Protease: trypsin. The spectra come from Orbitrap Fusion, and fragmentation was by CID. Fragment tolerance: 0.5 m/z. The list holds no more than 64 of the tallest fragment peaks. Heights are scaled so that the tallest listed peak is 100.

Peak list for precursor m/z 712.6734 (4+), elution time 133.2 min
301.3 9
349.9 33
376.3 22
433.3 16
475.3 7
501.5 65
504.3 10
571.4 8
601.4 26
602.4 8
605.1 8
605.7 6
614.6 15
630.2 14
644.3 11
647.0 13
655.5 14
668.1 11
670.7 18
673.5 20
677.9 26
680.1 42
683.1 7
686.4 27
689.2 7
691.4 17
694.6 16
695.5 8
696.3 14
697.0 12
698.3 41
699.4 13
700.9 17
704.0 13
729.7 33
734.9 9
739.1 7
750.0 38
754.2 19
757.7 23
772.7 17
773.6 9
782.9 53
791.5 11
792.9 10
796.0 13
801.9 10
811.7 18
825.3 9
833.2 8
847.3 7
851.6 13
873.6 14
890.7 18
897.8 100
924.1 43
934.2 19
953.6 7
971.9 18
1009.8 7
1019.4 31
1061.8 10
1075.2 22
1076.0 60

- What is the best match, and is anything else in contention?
  [+229.1629]-WLK[+229.1629]DQELSPREPVLPPQK[+229.1629]
Match probability: 0.99

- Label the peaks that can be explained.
  376.3 → y1+
504.3 → y2+
601.4 → y3+
301.3 → y3++
698.3 → y4+
349.9 → y4++
739.1 → y11++
924.1 → y14++
501.5 → b4++
630.2 → b6++
571.4 → b10+++
614.6 → b11+++
1019.4 → b13++
1076.0 → b14++
750.0 → b15+++
647.0 → y9++ or b12+++
686.4 → b7++ or y10-H2O++
811.7 → y17+++ or y5+
602.4 → y3+ M+1
699.4 → y4+ M+1

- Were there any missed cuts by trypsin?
  Yes, 2; the enzyme did not cut after K3 and R10.

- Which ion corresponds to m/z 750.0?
  m/z: 750.0 | Ion: b15+++ | Description: the first 15 residues (WLKDQELSPREPVLP), charge 3+